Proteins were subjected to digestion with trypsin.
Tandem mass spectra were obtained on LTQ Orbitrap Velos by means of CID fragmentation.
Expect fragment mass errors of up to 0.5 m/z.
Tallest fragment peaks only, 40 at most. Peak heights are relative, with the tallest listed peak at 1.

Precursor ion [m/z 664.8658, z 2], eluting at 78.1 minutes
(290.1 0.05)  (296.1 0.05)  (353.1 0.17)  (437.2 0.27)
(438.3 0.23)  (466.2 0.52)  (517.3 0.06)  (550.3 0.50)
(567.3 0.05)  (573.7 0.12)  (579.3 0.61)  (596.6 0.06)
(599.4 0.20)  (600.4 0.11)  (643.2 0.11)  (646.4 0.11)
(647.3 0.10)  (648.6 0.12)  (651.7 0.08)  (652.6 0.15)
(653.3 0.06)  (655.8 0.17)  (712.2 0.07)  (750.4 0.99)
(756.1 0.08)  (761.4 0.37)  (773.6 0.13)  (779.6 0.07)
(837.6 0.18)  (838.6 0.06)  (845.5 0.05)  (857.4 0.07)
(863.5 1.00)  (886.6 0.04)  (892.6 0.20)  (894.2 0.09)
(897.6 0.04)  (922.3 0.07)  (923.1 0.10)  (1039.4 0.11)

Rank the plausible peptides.
[Gln->pyro-Glu]-QALGILSILM[Oxidation]DR
Probability correct: 99%
Also possible: none close

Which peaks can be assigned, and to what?
290.1 is y2; 296.1 is b3; 353.1 is b4; 437.2 is y3; 466.2 is b5; 517.3 is y9^2; 550.3 is y4; 573.7 is y10^2; 579.3 is b6; 655.8 is p-H2O^2; 750.4 is y6; 761.4 is b8-H2O; 779.6 is b8; 845.5 is y7-H2O; 863.5 is y7; 892.6 is b9; 1039.4 is b10

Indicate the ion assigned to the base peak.
The ion at m/z 863.5 is y7, corresponding to the last 7 residues (LSILMDR), charge 1+.

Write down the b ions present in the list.
b3, b4, b5, b6, b8, b9 and b10.

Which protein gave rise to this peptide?
Glycine--tRNA ligase beta subunit (glyS, Q182B8), residues 482 to 493.

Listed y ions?
y2, y3, y4, y6, y7, y9 and y10.